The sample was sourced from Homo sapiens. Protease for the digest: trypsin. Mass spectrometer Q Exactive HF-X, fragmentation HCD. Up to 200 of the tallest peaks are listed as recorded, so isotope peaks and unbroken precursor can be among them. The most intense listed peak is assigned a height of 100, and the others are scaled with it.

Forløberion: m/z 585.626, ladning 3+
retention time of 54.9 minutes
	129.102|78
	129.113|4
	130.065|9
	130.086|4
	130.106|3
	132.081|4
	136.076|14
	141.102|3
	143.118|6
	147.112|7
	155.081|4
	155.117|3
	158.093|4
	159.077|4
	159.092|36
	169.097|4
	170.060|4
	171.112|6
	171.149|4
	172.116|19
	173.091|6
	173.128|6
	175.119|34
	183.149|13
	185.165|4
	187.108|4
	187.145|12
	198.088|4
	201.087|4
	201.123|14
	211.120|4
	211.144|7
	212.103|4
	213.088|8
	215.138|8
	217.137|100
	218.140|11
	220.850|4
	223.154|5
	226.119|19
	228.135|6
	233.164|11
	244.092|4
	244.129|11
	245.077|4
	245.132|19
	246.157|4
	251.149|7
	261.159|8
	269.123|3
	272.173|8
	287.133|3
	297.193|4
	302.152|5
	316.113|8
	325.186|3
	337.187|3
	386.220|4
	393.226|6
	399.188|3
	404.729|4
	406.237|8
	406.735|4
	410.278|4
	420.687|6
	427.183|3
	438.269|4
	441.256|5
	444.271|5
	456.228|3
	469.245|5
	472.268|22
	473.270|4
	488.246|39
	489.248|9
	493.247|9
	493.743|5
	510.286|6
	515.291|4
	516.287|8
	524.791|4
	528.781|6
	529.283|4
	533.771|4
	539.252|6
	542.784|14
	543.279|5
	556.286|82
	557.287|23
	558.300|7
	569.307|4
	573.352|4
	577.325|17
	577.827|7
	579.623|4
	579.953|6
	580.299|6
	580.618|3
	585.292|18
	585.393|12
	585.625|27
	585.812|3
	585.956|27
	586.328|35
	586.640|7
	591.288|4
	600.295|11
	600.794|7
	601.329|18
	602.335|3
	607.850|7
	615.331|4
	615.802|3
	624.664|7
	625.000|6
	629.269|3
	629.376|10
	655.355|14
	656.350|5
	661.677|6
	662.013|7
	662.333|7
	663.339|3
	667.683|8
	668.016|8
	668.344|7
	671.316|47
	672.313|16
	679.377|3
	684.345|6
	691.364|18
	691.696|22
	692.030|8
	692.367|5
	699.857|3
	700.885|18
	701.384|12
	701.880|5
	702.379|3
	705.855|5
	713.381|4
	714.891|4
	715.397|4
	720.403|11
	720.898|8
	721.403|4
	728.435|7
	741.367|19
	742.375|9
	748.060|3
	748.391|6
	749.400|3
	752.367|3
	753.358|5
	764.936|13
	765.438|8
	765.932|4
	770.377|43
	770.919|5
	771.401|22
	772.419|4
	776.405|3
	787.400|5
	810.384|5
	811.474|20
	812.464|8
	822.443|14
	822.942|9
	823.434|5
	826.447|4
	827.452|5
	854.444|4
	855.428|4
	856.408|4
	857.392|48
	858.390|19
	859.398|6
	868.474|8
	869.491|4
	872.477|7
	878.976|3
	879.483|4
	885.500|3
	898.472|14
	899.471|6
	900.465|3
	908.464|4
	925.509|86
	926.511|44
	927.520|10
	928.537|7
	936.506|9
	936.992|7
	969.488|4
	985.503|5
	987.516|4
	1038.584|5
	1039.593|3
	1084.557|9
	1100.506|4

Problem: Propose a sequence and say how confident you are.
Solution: RNGIDVDKWDYFAR
Confidence: 99%

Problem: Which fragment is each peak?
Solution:
* 556.286 = b5
* 857.392 = y6
* 671.316 = y5
* 770.377 = b7
* 159.092 = Imm-W
* 175.119 = y1
* 585.625 = p^3+
* 585.956 = p^3+ 13C
* 557.287 = b5 13C
* 858.390 = y6 13C
* 672.313 = y5 13C
* 136.076 = Imm-Y
* 898.472 = b8
* 542.784 = b9^2+
* 655.355 = b6
* 600.295 = b10^2+
* 493.247 = y7^2+
* 1084.557 = b9
* 600.794 = b10^2+ 13C
* 420.687 = y6-NH3^2+
* 859.398 = y6 13C2
* 579.953 = p-NH3^3+
* 393.226 = y3
* 539.252 = b5-NH3
* 899.471 = b8 13C
* 441.256 = b4
* 753.358 = b7-NH3
* 985.503 = y7
* 533.771 = b9-H2O^2+
* 158.093 = y1-NH3
* 579.623 = p-H2O^3+
* 246.157 = y2
* 591.288 = b10-H2O^2+
* 129.113 = a1
* 1100.506 = y8
* 752.367 = b7-H2O
Likely interfering peptide: MIGGPILPSER (2+), giving b2 245.132, b3 302.152, b5 456.228, y4 488.246, y5 601.329, y7 811.474, y9 925.509